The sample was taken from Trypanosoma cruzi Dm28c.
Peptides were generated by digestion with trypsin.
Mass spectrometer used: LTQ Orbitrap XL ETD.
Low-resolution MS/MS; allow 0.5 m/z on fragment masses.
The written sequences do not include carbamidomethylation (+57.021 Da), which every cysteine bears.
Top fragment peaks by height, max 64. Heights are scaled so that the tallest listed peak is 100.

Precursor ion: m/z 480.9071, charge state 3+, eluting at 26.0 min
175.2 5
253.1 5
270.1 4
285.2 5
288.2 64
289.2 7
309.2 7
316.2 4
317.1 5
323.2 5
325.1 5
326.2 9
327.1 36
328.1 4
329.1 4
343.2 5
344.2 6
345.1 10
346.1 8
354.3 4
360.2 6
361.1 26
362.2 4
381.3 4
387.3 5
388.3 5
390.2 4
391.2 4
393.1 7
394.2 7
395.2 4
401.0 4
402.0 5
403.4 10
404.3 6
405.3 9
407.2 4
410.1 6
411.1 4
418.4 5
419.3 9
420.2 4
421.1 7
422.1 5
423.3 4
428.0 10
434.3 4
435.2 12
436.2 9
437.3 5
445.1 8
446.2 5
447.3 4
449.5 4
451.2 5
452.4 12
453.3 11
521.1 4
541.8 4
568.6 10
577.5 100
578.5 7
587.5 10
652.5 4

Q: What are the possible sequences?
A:
1) HDKTNEELADLR | 0.95

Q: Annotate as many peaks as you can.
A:
y1	175.2
y2	288.2
y3	403.4
y5	587.5
b2	253.1
b3	381.3
b7^2	428.0
b10^2	577.5

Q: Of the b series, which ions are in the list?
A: b2, b3, b7 and b10.

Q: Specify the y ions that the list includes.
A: y1, y2, y3 and y5.